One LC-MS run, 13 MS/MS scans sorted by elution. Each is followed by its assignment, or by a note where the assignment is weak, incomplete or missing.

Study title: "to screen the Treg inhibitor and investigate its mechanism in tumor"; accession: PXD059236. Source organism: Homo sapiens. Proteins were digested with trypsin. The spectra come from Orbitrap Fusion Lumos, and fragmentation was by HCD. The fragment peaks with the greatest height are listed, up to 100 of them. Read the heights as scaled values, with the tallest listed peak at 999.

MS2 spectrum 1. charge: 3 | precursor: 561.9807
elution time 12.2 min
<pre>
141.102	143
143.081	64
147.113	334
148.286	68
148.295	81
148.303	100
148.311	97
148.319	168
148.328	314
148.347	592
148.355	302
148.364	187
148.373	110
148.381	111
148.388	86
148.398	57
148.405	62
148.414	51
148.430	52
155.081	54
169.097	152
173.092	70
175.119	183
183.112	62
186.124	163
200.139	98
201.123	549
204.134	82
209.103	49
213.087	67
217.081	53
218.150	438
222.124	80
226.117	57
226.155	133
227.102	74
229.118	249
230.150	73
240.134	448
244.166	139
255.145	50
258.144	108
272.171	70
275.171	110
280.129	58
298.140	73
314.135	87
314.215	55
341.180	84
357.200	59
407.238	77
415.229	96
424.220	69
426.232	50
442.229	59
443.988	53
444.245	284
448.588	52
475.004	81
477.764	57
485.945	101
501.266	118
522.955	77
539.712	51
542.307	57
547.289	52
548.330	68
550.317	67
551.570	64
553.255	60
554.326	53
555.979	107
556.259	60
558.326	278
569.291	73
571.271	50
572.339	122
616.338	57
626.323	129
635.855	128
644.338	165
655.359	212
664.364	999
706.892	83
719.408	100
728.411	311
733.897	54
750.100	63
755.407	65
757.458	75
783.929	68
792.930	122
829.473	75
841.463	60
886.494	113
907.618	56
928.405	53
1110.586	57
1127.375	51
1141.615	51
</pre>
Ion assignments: y1 = 147.113, y2 = 218.150, y4 = 444.245, y5 = 572.339, y6 = 757.458, y7 = 886.494, y9^2 = 558.326, y11^2 = 664.364, y12^2 = 728.411, y12^3 = 485.945, y13^2 = 792.930, b2 = 229.118, b5 = 569.291, b12^2 = 733.897, y2-H2O = 200.139, y4-H2O = 426.232, y5-H2O = 554.326, y11-H2O^2 = 655.359, y12-H2O^2 = 719.408, y13-H2O^2 = 783.929, a2 = 201.123, parent-H2O^3 = 555.979, int PEA-H2O = 280.129, int PEA = 298.140, int PDT = 314.135, int KPD = 341.180, int KPDT = 442.229, int PDTKE = 571.271
Best hit: VEKPDTKEK(cam)KPEAK
Confidence: favoured
Competing matches: VEKPDTK(cam)EKKPEAK [outside chance]
Localization is not certain.

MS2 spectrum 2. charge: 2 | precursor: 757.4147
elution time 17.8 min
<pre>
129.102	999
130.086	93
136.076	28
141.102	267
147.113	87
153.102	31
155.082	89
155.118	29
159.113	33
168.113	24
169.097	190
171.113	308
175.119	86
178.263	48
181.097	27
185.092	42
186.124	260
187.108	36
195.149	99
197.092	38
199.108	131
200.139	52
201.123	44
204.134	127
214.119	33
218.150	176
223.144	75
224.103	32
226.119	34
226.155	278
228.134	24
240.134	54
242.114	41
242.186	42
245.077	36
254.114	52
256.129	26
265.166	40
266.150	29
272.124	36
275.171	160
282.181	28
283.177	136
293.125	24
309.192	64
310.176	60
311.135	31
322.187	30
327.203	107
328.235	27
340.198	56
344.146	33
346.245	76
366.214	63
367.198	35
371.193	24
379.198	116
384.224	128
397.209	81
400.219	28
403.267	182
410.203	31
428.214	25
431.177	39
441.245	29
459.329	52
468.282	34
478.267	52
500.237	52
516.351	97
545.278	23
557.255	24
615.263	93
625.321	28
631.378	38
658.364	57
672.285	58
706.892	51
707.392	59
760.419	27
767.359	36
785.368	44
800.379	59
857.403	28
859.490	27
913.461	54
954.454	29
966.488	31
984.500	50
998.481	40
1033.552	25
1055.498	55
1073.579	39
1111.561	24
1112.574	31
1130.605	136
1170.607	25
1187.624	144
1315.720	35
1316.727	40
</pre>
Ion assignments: y1 = 147.113, y2 = 218.150, y3 = 403.267, y4 = 516.351, y5 = 631.378, y6 = 760.419, y7 = 859.490, y9 = 1033.552, y10 = 1130.605, y11 = 1187.624, y12 = 1315.720, y12^2 = 658.364, y13^2 = 706.892, b2 = 199.108, b3 = 327.203, b4 = 384.224, b10 = 998.481, b11 = 1111.561, y1-H2O = 129.102, y1-NH3 = 130.086, y2-H2O = 200.139, y2-NH3 = 201.123, y11-NH3 = 1170.607, b2-H2O = 181.097, b3-H2O = 309.192, b3-NH3 = 310.176, b4-H2O = 366.214, b4-NH3 = 367.198, a2 = 171.113, int GPS-H2O = 224.103, int GPS = 242.114, int PSS-H2O = 254.114, int PSS = 272.124, int PKG = 283.177, int VED = 344.146, int PSSV = 371.193, int SVED = 431.177, int PSSVE = 500.237, int PSSVED = 615.263, y13^2 M+1 = 707.392, b11 M+1 = 1112.574, y12 M+1 = 1316.727
Best hit: TPKGPSSVEDIK(cam)AK
Confidence: favoured

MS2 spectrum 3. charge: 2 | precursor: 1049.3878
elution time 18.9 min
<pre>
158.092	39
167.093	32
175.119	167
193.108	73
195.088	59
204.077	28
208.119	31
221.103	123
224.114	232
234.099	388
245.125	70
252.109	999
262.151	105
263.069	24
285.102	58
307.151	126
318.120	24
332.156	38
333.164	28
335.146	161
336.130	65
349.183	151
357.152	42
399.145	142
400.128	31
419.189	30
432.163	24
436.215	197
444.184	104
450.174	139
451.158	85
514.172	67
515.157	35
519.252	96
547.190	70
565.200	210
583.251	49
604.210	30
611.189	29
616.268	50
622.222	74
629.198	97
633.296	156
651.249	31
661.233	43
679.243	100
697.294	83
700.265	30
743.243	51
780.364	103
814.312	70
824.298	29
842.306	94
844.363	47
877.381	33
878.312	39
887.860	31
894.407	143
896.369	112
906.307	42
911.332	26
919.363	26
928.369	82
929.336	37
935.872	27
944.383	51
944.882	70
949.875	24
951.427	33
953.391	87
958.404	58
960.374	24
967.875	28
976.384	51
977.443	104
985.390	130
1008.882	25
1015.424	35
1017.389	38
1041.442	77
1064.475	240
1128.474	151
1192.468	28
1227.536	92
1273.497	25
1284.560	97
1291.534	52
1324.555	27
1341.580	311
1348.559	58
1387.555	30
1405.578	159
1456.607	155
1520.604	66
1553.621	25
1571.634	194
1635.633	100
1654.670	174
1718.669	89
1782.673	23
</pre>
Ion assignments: y1 = 175.119, y2 = 262.151, y3 = 349.183, y4 = 436.215, y10 = 1192.468, b3 = 252.109, b4 = 399.145, b5 = 514.172, b6 = 629.198, b8 = 743.243, b9 = 906.307, y1-NH3 = 158.092, y2-NH3 = 245.125, y3-NH3 = 332.156, y4-NH3 = 419.189, y16-CH4SO = 1782.673, b3-H2O = 234.099, b4-CH4SO = 335.146, b5-CH4SO = 450.174, b6-CH4SO = 565.200, b6-H2O = 611.189, b7-CH4SO = 622.222, b8-CH4SO = 679.243, b9-CH4SO = 842.306, b10-CH4SO = 929.336, a3 = 224.114, a9 = 878.312, parent-CH4SO^2 = 1017.389, int HM(ox)D = 400.128, int HM(ox)DD = 515.157
Best hit: GGHM(ox)DDGGYSM(diox)NFNMSSSR
Confidence: probable
Competing matches: GGHM(ox)DDGGYSMNFNM(diox)SSSR [outside chance]
Localization is not certain.

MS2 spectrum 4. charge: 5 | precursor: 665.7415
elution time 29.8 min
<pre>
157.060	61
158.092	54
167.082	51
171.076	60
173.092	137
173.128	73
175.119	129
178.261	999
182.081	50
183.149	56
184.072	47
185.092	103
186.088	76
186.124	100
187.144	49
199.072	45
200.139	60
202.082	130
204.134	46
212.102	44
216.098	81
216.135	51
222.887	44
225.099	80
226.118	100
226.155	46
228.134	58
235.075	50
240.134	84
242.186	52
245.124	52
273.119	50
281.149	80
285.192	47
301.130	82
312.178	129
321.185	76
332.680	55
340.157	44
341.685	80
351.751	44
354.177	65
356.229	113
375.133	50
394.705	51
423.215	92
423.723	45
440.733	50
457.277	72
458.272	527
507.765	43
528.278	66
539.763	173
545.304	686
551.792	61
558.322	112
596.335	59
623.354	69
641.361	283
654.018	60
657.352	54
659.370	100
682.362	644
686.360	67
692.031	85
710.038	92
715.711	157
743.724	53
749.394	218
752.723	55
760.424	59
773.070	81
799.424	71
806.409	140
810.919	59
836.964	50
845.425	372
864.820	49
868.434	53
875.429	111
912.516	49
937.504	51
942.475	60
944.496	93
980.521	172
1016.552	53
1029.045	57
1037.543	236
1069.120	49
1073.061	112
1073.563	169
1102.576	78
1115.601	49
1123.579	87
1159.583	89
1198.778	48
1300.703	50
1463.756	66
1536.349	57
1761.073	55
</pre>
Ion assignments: y1 = 175.119, y4 = 458.272, y5 = 545.304, y6 = 682.362, y6^2 = 341.685, y7 = 845.425, y7^2 = 423.215, y8 = 944.496, y11 = 1159.583, y18^2 = 980.521, y18^3 = 654.018, y19^2 = 1037.543, y19^3 = 692.031, y20^2 = 1073.061, y20^3 = 715.711, y21^2 = 1123.579, y21^3 = 749.394, y22^3 = 773.070, b2 = 242.186, b3 = 356.229, b4 = 457.277, b5 = 558.322, b6 = 659.370, b7 = 806.409, b10^2 = 539.763, y1-NH3 = 158.092, y2-NH3 = 245.124, y5-NH3 = 528.278, y6-H2O^2 = 332.680, b6-H2O = 641.361, b6-H2O^2 = 321.185, b7-H2O^2 = 394.705, b8-H2O = 875.429, int SP-H2O = 167.082, int AT = 173.092, int SN-H2O = 184.072, int SP = 185.092, int NA = 186.088, int LN-CO = 200.139, int SN = 202.082, int NT = 216.098, int HS = 225.099, int LN = 228.134, int M(ox)S = 235.075, int SNA = 273.119, int YH = 301.130, y20^2 M+1 = 1073.563
Best hit: KLNTTTM(ox)SNATANSSIRPIFGGTVYHSPVSR via the M+1 peak
Confidence: secure

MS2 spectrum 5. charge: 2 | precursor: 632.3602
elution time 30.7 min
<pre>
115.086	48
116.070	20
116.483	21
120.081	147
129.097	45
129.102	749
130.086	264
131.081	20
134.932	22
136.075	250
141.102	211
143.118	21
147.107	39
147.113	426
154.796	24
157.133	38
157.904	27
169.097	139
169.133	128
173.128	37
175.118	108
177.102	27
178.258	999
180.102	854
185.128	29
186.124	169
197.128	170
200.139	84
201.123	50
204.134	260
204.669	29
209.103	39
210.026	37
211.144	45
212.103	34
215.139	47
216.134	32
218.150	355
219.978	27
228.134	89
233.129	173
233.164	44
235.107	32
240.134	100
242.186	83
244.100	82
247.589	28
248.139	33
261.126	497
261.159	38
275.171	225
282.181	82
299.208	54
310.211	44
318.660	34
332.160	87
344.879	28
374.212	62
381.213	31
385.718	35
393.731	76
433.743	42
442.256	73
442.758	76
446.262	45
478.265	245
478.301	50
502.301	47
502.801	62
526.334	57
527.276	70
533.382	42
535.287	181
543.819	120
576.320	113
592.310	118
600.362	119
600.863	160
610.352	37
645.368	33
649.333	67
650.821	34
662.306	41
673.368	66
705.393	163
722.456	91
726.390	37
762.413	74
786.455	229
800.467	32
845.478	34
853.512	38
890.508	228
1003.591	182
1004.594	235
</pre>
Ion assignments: y1 = 147.113, y2 = 218.150, y3 = 381.213, y4 = 478.265, y5 = 592.310, y6 = 705.393, y7 = 890.508, y8 = 1003.591, y8^2 = 502.301, b2 = 261.126, b3 = 374.212, b6 = 786.455, b6^2 = 393.731, b7^2 = 442.256, y1-H2O = 129.102, y1-NH3 = 130.086, y2-H2O = 200.139, y2-NH3 = 201.123, b2-CH4SO = 197.128, b3-CH4SO = 310.211, b6-CH4SO = 722.456, b7-NH3^2 = 433.743, a2 = 233.129, parent-CH4SO^2 = 600.362, int PYA = 332.160, int LK(cam)LN = 526.334, imm. Y = 136.075, b7^2 M+1 = 442.758, parent-CH4SO^2 M+1 = 600.863
Best hit: IM(ox)LK(cam)LNPYAK
Confidence: favoured

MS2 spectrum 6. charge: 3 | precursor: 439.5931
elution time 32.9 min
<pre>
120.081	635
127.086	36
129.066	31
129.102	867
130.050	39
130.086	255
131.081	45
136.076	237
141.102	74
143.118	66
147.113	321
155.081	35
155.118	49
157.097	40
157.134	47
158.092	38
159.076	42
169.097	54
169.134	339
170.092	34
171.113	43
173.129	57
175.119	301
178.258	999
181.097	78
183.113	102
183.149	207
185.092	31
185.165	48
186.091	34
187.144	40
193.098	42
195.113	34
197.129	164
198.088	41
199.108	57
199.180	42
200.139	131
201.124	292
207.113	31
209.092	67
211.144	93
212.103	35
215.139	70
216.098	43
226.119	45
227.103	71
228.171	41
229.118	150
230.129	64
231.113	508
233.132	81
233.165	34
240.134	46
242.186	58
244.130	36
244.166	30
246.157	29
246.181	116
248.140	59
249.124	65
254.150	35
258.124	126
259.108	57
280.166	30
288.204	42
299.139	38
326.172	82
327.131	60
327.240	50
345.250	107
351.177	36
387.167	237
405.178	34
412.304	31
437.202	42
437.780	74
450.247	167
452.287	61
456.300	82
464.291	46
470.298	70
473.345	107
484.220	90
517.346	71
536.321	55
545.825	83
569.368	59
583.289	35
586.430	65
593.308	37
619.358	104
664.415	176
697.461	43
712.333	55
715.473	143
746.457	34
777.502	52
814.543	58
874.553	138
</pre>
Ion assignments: y1 = 147.113, y2 = 246.181, y3 = 345.250, y3^2 = 173.129, y4 = 473.345, y5 = 586.430, y6 = 715.473, y7 = 814.543, y8^2 = 456.300, b3 = 405.178, y1-H2O = 129.102, y1-NH3 = 130.086, y2-H2O = 228.171, y3-H2O = 327.240, y6-H2O = 697.461, b2-H2O = 258.124, b2-NH3 = 259.108, b3-H2O = 387.167, b4-H2O = 484.220, b5-H2O = 583.289, b6-H2O = 712.333, a2 = 248.140, int EPV = 326.172, int VEIK = 470.298, imm. F = 120.081
Best hit: QFEPVEIKVVK via the M+1 peak
Confidence: secure

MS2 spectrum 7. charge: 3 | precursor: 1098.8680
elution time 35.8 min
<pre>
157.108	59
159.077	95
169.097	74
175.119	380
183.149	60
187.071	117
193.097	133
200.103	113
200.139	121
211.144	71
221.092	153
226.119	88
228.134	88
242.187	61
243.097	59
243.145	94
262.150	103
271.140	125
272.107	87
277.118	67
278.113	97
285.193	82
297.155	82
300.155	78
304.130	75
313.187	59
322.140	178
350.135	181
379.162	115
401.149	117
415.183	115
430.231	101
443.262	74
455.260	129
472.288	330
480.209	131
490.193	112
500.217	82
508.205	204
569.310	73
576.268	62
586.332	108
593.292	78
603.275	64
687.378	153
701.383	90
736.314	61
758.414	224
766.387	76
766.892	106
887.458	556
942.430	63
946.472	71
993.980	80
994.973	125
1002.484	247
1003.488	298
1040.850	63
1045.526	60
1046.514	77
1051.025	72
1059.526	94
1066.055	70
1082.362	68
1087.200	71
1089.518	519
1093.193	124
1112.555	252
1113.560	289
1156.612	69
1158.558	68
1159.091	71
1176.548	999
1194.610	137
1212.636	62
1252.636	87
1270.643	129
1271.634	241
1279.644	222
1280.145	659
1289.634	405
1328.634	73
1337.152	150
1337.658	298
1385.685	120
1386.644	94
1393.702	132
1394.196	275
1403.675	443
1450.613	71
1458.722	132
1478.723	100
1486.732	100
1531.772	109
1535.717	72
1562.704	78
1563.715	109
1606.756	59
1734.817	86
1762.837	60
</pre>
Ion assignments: y1 = 175.119, y2 = 262.150, y4 = 472.288, y5 = 586.332, y6 = 687.378, y7 = 758.414, y8 = 887.458, y9 = 1002.484, y10 = 1089.518, y11 = 1176.548, y12 = 1289.634, y13 = 1403.675, y14 = 1531.772, y14^2 = 766.387, y24^2 = 1279.644, y25^2 = 1337.152, y26^2 = 1393.702, y28^2 = 1486.732, b2 = 159.077, b3 = 322.140, b4 = 379.162, b5 = 508.205, b7 = 736.314, b15 = 1562.704, b17 = 1762.837, b20^2 = 1059.526, y1-H2O = 157.108, y4-NH3 = 455.260, y4-NH3^2 = 228.134, y5-NH3 = 569.310, y12-H2O = 1271.634, y13-NH3 = 1386.644, y24-H2O^2 = 1270.643, y25-NH3^2 = 1328.634, b3-H2O = 304.130, b5-H2O = 490.193, b6-H2O = 603.275, b19-H2O^2 = 993.980, a5 = 480.209, int PI-CO = 183.149, int GE = 187.071, int GY-CO = 193.097, int PI = 211.144, int GY = 221.092, int LK = 242.187, int KN = 243.145, int GYG = 278.113, int GEL = 300.155, int YGE = 350.135, int GELN(deam) = 415.183, int SLKN = 443.262, y14^2 M+1 = 766.892, y9 M+1 = 1003.488, y24^2 M+1 = 1280.145, y25^2 M+1 = 1337.658, y26^2 M+1 = 1394.196, b15 M+1 = 1563.715
Best hit: TGYGELN(deam)GNAGEREISLKNLSSDEATNPISR via the M+1 peak
Confidence: probable

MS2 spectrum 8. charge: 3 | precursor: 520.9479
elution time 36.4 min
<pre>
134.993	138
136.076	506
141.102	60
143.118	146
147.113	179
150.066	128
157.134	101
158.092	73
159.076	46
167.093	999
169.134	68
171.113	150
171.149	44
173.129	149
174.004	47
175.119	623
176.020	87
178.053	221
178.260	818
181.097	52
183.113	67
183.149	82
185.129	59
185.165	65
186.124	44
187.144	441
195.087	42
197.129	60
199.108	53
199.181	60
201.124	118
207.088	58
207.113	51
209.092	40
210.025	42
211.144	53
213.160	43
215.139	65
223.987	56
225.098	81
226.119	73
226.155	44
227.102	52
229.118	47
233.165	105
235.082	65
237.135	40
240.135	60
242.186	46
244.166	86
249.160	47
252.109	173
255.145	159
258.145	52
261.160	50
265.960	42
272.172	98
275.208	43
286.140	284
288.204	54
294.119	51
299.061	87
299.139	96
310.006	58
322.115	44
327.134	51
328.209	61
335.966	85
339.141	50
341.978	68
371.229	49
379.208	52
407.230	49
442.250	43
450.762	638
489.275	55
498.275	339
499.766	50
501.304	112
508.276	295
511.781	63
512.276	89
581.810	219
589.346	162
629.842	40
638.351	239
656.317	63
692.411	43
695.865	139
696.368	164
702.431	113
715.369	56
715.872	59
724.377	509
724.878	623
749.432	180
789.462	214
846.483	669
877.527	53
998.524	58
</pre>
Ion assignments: y1 = 175.119, y2 = 288.204, y7^2 = 450.762, y8^2 = 508.276, y9^2 = 581.810, y10^2 = 638.351, y11^2 = 695.865, y12^2 = 724.377, b2 = 171.113, b3 = 286.140, y1-NH3 = 158.092, y7-NH3^2 = 442.250, y8-NH3 = 998.524, y8-NH3^2 = 499.766, y10-NH3^2 = 629.842, y12-H2O^2 = 715.369, a2 = 143.118, a3 = 258.145, imm. Y = 136.076, y11^2 M+1 = 696.368, y12-H2O^2 M+1 = 715.872, y12^2 M+1 = 724.878
Best hit: IGDLFN(deam)GRYHVIR
Confidence: secure

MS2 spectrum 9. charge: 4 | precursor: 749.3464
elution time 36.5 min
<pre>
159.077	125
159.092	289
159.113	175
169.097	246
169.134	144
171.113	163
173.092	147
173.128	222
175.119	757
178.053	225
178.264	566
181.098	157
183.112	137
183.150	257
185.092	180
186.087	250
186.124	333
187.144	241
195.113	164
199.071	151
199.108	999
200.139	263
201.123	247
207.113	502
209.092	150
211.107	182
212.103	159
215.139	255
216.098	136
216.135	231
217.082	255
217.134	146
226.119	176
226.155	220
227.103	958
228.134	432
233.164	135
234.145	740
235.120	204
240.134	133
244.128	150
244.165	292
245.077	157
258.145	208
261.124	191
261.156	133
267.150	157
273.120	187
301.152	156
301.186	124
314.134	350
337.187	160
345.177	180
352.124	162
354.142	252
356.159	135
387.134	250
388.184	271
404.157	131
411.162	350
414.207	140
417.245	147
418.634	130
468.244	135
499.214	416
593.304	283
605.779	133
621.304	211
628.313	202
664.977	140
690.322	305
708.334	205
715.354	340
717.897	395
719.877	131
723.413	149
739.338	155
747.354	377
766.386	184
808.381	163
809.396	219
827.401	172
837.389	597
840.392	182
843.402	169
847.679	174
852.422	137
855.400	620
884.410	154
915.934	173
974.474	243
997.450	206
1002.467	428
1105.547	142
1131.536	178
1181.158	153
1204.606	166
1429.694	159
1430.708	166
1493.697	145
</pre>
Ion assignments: y2 = 234.145, y12 = 1493.697, y12^2 = 747.354, b2 = 217.082, b3 = 354.142, b4 = 411.162, b6 = 621.304, b7 = 708.334, b8 = 855.400, b9 = 1002.467, y2-H2O = 216.135, y3-H2O = 345.177, y3-H2O^2 = 173.092, y12-CH4SO = 1429.694, y12-CH4SO^2 = 715.354, b2-H2O = 199.071, b7-H2O = 690.322, b8-H2O = 837.389, b11-H2O^2 = 605.779, a6 = 593.304, a8 = 827.401, a9 = 974.474, int SGQ = 273.120, int PES = 314.134, int PEC(cam) = 387.134, int PESGQ = 499.214, int PEC(cam)LK = 628.313, y12-CH4SO M+1 = 1430.708
Best hit: SEHGPISFFPESGQPEC(cam)LKEM(ox)NLESK via the M+1 peak
Confidence: probable

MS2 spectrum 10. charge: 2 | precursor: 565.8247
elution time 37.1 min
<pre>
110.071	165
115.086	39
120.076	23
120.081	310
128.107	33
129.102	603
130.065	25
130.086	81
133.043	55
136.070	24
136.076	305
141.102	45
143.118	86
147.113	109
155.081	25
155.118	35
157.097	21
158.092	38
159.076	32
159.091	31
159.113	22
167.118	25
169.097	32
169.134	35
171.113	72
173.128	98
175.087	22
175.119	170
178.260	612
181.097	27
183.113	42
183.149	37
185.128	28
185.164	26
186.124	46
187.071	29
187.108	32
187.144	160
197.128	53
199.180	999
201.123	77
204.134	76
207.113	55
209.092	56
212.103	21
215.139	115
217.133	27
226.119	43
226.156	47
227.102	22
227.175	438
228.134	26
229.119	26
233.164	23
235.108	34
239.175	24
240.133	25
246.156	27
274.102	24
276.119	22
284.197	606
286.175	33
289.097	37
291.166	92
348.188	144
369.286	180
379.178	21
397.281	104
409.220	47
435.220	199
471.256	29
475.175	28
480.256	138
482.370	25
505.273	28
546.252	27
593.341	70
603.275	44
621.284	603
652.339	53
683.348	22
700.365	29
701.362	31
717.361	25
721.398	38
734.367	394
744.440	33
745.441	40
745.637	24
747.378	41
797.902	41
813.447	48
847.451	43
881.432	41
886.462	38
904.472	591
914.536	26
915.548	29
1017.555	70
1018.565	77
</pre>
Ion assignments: y1 = 175.119, y6 = 847.451, y7 = 904.472, y8 = 1017.555, b2 = 227.175, b3 = 284.197, y1-NH3 = 158.092, a2 = 199.180, imm. W = 159.091, y8 M+1 = 1018.565
Best hit: LIGW(diox)GQIRR
Confidence: favoured

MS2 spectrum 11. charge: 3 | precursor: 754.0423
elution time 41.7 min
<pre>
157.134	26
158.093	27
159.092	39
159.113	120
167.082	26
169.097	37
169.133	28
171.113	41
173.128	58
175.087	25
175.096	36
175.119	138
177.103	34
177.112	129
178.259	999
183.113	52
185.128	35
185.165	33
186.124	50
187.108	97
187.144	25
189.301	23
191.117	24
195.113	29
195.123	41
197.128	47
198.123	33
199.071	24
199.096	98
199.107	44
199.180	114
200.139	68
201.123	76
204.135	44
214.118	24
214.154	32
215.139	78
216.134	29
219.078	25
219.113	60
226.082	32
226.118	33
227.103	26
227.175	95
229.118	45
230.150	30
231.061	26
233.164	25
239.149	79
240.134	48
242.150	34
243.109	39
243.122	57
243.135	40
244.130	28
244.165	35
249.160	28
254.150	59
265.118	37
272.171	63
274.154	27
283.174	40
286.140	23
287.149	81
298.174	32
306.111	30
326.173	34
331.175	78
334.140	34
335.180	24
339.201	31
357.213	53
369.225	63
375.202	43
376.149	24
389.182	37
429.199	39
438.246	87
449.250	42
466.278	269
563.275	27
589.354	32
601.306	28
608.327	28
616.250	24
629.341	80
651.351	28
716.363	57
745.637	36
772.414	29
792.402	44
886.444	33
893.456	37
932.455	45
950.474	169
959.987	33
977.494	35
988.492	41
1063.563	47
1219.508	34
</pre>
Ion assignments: y1 = 175.119, y2 = 272.171, y3 = 369.225, y4 = 466.278, y5 = 629.341, y6 = 792.402, y7 = 893.456, y8 = 950.474, y9 = 1063.563, b2 = 200.139, b9 = 977.494, y1-NH3 = 158.093, y4-NH3 = 449.250, y8-H2O = 932.455, b2-NH3 = 183.113, b3-H2O = 239.149, b3-NH3 = 240.134, int ALG = 242.150, int SM(ox)A = 306.111
Best hit: AKGYDLELSM(ox)ALGTYYPPPR via the M+2 peak
Confidence: secure

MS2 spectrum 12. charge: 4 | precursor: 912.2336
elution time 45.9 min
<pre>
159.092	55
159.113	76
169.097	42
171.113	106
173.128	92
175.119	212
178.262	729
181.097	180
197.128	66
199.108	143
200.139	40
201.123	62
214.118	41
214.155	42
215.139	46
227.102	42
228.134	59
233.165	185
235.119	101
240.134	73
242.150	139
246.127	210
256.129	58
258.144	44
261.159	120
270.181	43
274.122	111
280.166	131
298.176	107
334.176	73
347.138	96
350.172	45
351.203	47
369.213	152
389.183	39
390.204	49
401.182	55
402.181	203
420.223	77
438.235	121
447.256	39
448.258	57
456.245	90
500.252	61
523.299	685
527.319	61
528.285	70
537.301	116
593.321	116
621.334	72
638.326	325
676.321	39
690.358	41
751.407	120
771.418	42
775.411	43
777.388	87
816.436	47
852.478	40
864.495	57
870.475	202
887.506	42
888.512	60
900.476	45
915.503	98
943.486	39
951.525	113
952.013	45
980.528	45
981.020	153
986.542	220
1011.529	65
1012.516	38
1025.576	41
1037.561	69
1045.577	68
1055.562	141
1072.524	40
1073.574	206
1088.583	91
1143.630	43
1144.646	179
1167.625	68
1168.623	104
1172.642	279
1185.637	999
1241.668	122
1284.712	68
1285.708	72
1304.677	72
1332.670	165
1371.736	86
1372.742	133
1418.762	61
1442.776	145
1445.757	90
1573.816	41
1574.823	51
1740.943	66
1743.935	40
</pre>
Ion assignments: y1 = 175.119, y4 = 523.299, y5 = 638.326, y6 = 751.407, y7 = 864.495, y8 = 951.525, y9 = 1088.583, y10 = 1185.637, y10^2 = 593.321, y11 = 1284.712, y12 = 1371.736, y13 = 1442.776, y14^2 = 771.418, y16^2 = 870.475, y17^2 = 952.013, b2 = 261.159, b3 = 390.204, b7 = 816.436, b8 = 915.503, b9 = 986.542, b10 = 1073.574, b11 = 1172.642, b12 = 1332.670, b13 = 1445.757, b14 = 1573.816, b16 = 1743.935, y10-H2O = 1167.625, y17-NH3^2 = 943.486, b5-H2O = 528.285, b10-H2O = 1055.562, a2 = 233.165, a8 = 887.506, a10 = 1045.577, a11 = 1144.646, a12 = 1304.677, int VA = 171.113, int TV-CO = 173.128, int PT-H2O = 181.097, int VP = 197.128, int PT = 199.108, int TV = 201.123, int NV = 214.118, int LQ-CO = 214.155, int PH = 235.119, int VAS-H2O = 240.134, int LQ = 242.150, int C(cam)L-CO = 246.127, int VAS = 258.144, int C(cam)L = 274.122, int PTV-H2O = 280.166, int PTV = 298.176, int IGY = 334.176, int SVC(cam) = 347.138, int PTVA = 369.213, int C(cam)LQ = 402.181, int PTVAS = 456.245, y11 M+1 = 1285.708, y12 M+1 = 1372.742, b14 M+1 = 1574.823
Best hit: FLEGVRNVASVC(cam)LQIGYPTVASVPHSIIN(deam)GYKR
Confidence: secure

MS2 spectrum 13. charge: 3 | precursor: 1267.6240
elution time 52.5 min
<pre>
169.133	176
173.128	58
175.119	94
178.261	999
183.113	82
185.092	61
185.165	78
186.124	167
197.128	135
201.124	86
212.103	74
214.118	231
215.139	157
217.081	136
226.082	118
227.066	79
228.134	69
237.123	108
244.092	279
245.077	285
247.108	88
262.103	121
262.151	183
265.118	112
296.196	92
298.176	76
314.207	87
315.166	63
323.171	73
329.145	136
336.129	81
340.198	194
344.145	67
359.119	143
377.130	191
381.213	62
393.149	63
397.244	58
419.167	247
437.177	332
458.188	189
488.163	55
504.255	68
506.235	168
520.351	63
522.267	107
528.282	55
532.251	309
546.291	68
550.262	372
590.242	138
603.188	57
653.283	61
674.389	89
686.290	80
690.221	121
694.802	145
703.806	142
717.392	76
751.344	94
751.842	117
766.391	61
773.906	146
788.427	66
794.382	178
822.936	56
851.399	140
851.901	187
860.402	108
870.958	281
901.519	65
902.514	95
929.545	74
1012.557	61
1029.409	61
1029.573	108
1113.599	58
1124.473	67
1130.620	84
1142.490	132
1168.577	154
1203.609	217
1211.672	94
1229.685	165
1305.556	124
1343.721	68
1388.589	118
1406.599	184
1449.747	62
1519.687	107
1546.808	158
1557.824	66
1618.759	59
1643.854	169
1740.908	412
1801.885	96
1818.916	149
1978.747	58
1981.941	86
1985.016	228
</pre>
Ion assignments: y2 = 262.103, y3 = 377.130, y5 = 590.242, y16 = 1818.916, b2 = 244.092, b3 = 359.119, b4 = 488.163, b5 = 603.188, b6 = 690.221, b9 = 1029.409, b10 = 1142.490, b11 = 1305.556, b11^2 = 653.283, b12 = 1406.599, b12^2 = 703.806, b13 = 1519.687, b14 = 1618.759, b15^2 = 860.402, b17 = 1981.941, y2-NH3 = 245.077, y4-H2O = 458.188, y16-NH3 = 1801.885, y27-H2O^2 = 1546.808, b2-H2O = 226.082, b2-NH3 = 227.066, b10-H2O = 1124.473, b12-H2O = 1388.589, b12-H2O^2 = 694.802, b13-H2O^2 = 751.344, b13-NH3^2 = 751.842, b15-H2O^2 = 851.399, b15-NH3^2 = 851.901, int VPV = 296.196, int PVT = 298.176, int TLV = 314.207, int TVN = 315.166, int NVD = 329.145, int PNK = 340.198, int VDE = 344.145, int VPVT = 397.244, int PVTTF = 546.291, int PVTTFK = 674.389, int PNKLYT = 717.392
Best hit: NEDEDSPNKLYTLVTYVPVTTFKNLQTVNVDEN via the M+1 peak
Confidence: secure